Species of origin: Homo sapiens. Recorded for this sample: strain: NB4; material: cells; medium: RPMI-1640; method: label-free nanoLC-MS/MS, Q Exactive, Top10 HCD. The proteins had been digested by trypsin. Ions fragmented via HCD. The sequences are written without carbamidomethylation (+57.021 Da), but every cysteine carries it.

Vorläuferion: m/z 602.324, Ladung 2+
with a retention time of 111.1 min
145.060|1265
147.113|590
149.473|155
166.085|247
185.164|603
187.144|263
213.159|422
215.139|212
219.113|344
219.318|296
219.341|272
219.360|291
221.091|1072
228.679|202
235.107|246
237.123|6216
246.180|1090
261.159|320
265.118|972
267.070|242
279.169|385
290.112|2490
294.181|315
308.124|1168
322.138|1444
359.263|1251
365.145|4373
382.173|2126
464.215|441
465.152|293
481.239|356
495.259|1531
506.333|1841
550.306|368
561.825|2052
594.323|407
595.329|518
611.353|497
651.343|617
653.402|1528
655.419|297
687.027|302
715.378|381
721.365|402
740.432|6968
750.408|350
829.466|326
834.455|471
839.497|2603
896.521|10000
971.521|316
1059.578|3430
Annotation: y1 at 147.113, y2 at 246.180, y3 at 359.263, y4 at 506.333, y5 at 653.402, y6 at 740.432, y7 at 839.497, y8 at 896.521, y9 at 1059.578, b1 at 145.060, b2 at 308.124, b3 at 365.145, b4 at 464.215, b2-H2O at 290.112, LV-CO internal at 185.164, LV internal at 213.159, YG internal at 221.091, SF internal at 235.107, FL internal at 261.159, SFF internal at 382.173, SFFL internal at 495.259
Call: (carb)-TYGVSFFLVK (99%)
Chemical formula: C59H86N12O15
Theoretical neutral mass: 1202.6336 Da
Share of listed intensity explained: 70%
Neutral mass: 1202.633 Da
Order taken from the database: none